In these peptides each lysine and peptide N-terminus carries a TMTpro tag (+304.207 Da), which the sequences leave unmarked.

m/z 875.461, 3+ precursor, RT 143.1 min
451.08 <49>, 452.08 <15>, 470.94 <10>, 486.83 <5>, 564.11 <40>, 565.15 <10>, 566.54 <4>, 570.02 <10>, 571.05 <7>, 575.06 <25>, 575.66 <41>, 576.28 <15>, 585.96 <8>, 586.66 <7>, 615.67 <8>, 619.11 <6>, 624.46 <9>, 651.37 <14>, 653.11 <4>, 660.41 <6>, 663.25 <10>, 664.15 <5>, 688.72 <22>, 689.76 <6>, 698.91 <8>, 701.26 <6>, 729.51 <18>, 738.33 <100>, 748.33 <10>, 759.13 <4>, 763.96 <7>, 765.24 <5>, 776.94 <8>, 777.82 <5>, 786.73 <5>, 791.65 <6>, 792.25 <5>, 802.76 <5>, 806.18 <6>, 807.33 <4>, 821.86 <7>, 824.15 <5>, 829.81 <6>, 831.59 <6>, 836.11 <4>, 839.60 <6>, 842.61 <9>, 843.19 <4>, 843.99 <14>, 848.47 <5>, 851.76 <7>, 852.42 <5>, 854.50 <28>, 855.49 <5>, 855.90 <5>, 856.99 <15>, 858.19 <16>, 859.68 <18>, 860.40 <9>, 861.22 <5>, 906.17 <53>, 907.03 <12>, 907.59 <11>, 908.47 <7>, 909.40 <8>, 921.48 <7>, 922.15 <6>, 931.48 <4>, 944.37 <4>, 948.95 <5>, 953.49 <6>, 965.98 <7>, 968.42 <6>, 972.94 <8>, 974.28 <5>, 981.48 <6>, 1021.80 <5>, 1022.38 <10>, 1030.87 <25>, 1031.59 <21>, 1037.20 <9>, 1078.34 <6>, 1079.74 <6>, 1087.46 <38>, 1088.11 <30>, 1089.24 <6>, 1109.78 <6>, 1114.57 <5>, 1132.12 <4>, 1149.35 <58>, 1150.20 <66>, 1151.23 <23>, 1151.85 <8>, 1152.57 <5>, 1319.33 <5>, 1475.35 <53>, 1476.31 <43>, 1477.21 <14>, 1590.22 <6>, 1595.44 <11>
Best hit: ANDDGEPSGTAGVPM[Oxidation]LEVLK
Confidence: 99%
Modifications: oxidation on M15; Calculated mass: 2623.3660 Da; Bond coverage: 10 of 19; Measured neutral mass: 2623.361 Da
Peak annotations:
* 451.08 = y1
* 452.08 = y1 M+1
* 564.11 = y2
* 565.15 = y2 M+1
* 575.66 = y7²⁺
* 624.46 = b10²⁺
* 653.11 = y9²⁺
* 663.25 = y3
* 664.15 = y3 M+1
* 688.72 = y10²⁺ or b12²⁺
* 738.33 = b13²⁺
* 786.73 = b14²⁺
* 792.25 = y4
* 859.68 = y14²⁺
* 860.40 = b15²⁺
* 906.17 = b6
* 907.03 = b6 M+1
* 907.59 = b16-H2O²⁺
* 1030.87 = b18²⁺
* 1087.46 = b19²⁺
* 1149.35 = y7
* 1319.33 = b11
* 1475.35 = b13
* 1476.31 = b13 M+1

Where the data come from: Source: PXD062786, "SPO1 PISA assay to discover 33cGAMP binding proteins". The sample under study is from Bacillus phage SPO1. Infected lysate plus ligand (200 µM) heated 48–58 °C; soluble fraction reduced, alkylated, precipitated, trypsin/LysC digested, TMTpro 16-plex labelled, pooled, high-pH fractionated (6); Orbitrap Eclipse with FAIMS, 180-min nanoLC, SPS-MS3 quantification. Enzymatic digestion was performed using trypsin. Spectra were acquired by CID fragmentation; the instrument was Orbitrap Eclipse. Fragments were measured at unit resolution, so match them within 0.5 m/z.